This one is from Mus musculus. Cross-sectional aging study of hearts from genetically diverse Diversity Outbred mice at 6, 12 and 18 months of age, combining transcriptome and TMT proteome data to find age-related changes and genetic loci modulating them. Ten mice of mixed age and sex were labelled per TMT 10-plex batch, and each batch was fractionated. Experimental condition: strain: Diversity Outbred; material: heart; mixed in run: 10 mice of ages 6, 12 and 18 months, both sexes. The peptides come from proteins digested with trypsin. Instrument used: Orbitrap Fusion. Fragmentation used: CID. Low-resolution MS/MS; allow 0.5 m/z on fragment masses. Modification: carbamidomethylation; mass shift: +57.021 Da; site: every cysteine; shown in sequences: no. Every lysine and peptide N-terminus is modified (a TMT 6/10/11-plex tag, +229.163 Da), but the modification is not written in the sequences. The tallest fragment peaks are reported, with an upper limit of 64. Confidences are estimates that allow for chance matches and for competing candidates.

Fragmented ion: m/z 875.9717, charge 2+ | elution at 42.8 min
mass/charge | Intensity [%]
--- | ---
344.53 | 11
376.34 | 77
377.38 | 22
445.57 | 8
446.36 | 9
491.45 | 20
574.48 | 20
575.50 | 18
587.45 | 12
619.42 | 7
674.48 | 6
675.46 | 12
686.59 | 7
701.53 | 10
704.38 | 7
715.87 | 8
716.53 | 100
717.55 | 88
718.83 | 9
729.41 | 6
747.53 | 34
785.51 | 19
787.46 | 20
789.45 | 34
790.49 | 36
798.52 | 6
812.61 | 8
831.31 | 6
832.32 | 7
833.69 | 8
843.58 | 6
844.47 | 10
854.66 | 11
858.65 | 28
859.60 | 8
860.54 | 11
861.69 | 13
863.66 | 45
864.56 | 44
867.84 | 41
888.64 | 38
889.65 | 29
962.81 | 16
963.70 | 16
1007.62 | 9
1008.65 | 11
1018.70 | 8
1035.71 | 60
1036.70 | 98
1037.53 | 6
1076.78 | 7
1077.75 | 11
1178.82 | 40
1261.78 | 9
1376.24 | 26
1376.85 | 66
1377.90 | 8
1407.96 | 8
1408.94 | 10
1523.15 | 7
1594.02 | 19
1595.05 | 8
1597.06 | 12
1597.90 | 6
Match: NTETNVFPQDK
Reliability: 0.99
Modifications: only the fixed ones; Precursor error: -0.8 ppm; Bonds covered: 10 of 10; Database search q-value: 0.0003; Protein: Leukemia inhibitory factor receptor (Lifr, P42703); Location: 244-254; Measured neutral mass: 1749.929 Da; Order not shown by the fragments: none
Annotation:
b1+: 344.53
y1+: 376.34
y1+ isotope: 377.38
b2+: 445.57
y2+: 491.45
b3+: 574.48
y3+: 619.42
b4+: 675.46
y10++: 704.38
y4+: 716.53
b5+: 789.45
y5+: 863.66
b6+: 888.64
y6+: 962.81
b7-NH3+: 1018.70
b7+: 1035.71
y7+: 1076.78
y10+: 1407.96